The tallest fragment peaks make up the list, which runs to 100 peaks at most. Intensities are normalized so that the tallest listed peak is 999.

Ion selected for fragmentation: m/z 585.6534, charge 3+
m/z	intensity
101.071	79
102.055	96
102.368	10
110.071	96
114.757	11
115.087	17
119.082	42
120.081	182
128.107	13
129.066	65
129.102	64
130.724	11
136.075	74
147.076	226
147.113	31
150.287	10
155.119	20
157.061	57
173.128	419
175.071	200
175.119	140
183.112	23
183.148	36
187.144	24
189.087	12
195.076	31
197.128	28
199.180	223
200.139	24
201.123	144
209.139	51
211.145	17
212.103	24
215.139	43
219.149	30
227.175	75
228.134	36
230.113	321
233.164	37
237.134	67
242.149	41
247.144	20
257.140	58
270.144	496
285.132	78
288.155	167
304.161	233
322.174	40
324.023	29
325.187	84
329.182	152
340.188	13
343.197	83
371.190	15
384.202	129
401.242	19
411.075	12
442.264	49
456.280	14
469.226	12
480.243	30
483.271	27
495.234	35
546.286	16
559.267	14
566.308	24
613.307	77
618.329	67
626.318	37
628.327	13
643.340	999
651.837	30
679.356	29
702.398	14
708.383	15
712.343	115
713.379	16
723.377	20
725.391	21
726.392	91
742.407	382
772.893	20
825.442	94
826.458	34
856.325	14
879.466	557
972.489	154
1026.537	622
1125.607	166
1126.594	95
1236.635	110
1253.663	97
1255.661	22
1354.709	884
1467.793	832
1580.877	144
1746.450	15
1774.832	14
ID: SSIITQVFHVPLEER (0.99)
Mass error: +1.2 ppm
Cleavages seen: 12 of 14
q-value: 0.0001
Source protein: Vigilin (hdlbpa, A0A8M2BDG6)
Location: 76-90
Order not fixed by the main ion series: L12-E13
Ions assigned: imm(Q) (101.071), imm(E) (102.055), imm(H) (110.071), imm(F) (120.081), a2 (147.076), b2-H2O (157.061), SI-CO internal (173.128), b2 (175.071), y1 (175.119), SI-H2O internal (183.112), PL-CO internal (183.148), IT-CO internal (187.144), VP internal (197.128), II-CO internal (199.180), QV-CO internal (200.139), SI internal (201.123), HV-CO internal (209.139), PL internal (211.145), TQ-H2O internal (212.103), IT internal (215.139), VF-CO internal (219.149), II internal (227.175), QV internal (228.134), TQ internal (230.113), HV internal (237.134), VF internal (247.144), FH-CO internal (257.140), b3-H2O (270.144), FH internal (285.132), b3 (288.155), y2 (304.161), y5²⁺ (322.174), ITQ-H2O internal (325.187), TQV internal (329.182), PLE internal (340.188), ITQ internal (343.197), VFH internal (384.202), b4 (401.242), ITQV internal (442.264), IITQ internal (456.280), PLEE internal (469.226), VFHV internal (483.271), y4 (546.286), y10-H2O²⁺ (618.329), y5-NH3 (626.318), y5 (643.340), b13²⁺ (726.392), y6 (742.407), y7 (879.466), y8 (1026.537), y9 (1125.607), y10-NH3 (1236.635), y10 (1253.663), y11 (1354.709), y12 (1467.793), y13 (1580.877)

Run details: Taxon: Danio rerio. Sample conditions: material: larval heads. Digest: trypsin. The peptides were measured on Q Exactive. These are deconvoluted peaks, so an ion of higher charge, the precursor included, can appear at its 1+ m/z.